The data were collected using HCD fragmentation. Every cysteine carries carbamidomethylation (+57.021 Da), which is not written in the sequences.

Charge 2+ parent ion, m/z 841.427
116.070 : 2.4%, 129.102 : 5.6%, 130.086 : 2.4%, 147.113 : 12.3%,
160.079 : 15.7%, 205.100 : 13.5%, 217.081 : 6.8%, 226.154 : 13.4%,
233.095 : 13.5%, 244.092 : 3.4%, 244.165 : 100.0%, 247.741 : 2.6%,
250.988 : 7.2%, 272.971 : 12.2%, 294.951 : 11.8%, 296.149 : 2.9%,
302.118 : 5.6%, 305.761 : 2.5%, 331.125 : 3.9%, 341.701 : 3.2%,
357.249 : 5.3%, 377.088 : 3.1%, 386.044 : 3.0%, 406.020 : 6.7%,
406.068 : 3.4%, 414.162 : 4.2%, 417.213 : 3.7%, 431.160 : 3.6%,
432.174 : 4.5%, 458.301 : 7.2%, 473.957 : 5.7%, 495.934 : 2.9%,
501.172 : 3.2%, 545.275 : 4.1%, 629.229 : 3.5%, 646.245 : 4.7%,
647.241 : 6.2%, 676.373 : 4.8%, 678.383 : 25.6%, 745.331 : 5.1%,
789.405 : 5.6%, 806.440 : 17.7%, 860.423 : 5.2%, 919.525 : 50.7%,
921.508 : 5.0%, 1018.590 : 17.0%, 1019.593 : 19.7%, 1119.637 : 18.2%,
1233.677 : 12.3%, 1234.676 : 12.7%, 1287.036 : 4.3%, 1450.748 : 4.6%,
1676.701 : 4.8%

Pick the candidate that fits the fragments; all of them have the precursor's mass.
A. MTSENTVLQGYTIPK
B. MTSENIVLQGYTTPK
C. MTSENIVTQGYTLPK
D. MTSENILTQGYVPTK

Choice A (MTSENTVLQGYTIPK). Ion types: b and y; matched: 11 for A, 5 for B, 9 for C and 4 for D.

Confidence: almost certain
Annotated peaks: y1-H2O at 129.10; y1-NH3 at 130.09; y1 at 147.11; a2 at 205.10; SE internal at 217.08; y2-H2O at 226.15; b2 at 233.10; EN internal at 244.09; y2 at 244.17; b3-H2O at 302.12; SEN internal at 331.13; y3 at 357.25; b4-H2O at 431.16; TSEN internal at 432.17; y4 at 458.30; b6-H2O at 646.25; b6-NH3 at 647.24; y6 at 678.38; y7-NH3 at 789.41; y7 at 806.44; y8 at 919.53; y9 at 1018.59; y9 iso1 at 1019.59; y10 at 1119.64; y11 at 1233.68; y11 iso1 at 1234.68